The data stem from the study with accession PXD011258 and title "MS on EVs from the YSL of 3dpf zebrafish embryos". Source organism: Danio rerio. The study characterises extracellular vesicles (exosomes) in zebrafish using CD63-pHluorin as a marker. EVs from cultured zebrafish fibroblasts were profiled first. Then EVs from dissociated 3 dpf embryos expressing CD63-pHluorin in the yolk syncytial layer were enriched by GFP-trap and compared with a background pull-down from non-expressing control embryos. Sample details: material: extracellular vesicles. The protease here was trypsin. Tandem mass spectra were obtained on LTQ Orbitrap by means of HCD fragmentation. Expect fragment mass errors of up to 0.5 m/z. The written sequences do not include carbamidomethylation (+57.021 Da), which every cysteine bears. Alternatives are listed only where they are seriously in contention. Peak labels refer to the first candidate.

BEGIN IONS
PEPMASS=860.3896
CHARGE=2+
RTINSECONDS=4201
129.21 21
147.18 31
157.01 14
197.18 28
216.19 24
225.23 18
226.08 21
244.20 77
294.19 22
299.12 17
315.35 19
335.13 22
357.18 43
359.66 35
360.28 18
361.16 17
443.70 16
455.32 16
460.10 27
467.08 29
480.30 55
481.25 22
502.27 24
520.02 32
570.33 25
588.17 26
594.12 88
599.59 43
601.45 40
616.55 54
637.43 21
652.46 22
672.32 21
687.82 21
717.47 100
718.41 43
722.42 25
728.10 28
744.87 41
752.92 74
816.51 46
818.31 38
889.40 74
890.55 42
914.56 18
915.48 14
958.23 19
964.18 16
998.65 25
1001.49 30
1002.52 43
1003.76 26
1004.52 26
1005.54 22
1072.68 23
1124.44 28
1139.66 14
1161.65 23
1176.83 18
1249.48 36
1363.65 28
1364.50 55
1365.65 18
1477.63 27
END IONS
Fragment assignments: 147.18: y1 +K; 294.19: y2 +F; 480.30: y4 +GE; 889.40: y8; 1004.52: y9 +D; 1363.65: y12 +DDE; 244.20: b2 +NE; 357.18: b3 +I; 129.21: y1-H2O; 226.08: b2-H2O; 455.32: b4-NH3; 570.33: b5-NH3; 1124.44: b10-NH3; 216.19: a2; 481.25: y4 iso1; 890.55: y8 iso1
Best match: NEIDDEDPNVVGEFK
Probability: 0.99
Calculated monoisotopic mass: 1718.7635 Da
Share of listed intensity explained: 27%
Cleavages seen: 7 of 14
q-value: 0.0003
Protein: Myoferlin isoform X1 (myof, A0AB32U070)
Position in protein: 1487-1501
Organism: Danio rerio